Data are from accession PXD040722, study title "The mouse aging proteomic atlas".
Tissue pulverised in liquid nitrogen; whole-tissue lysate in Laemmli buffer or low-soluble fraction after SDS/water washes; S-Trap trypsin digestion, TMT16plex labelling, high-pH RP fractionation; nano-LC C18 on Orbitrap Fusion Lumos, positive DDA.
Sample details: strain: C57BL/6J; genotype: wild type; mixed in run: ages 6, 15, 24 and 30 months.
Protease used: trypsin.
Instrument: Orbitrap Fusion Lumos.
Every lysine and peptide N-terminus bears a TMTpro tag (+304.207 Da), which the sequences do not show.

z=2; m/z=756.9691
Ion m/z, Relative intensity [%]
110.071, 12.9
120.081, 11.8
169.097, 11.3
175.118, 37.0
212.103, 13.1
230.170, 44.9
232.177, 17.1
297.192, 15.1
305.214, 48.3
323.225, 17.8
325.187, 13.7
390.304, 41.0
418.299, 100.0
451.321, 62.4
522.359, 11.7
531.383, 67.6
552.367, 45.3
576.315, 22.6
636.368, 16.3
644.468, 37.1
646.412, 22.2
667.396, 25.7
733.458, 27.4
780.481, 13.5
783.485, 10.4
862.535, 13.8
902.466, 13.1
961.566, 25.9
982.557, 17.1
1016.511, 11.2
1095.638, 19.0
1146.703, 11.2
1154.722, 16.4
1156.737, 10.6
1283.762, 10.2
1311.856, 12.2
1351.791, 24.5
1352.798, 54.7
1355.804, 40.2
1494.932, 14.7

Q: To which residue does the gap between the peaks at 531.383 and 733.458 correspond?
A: A gap of 202.075 fits tryptophan (W) with oxidation, residue mass 202.074.

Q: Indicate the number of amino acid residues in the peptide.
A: The peptide is 7 residues long.

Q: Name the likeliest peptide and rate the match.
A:
1. LLW[+15.9949]IDTK (90%)

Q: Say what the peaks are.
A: whole tag = 305.214, a1 = 390.304, b1 = 418.299, y1 = 451.321, b2 = 531.383, y2 = 552.367, y3 = 667.396, b3 = 733.458, y4 = 780.481, b5 = 961.566, y5 = 982.557, y6 = 1095.638

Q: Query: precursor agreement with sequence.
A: The calculated m/z comes out at 756.9677, for an error of +1.8 ppm.

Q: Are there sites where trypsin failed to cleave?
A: The peptide contains none.

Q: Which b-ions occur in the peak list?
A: b1, b2, b3 and b5.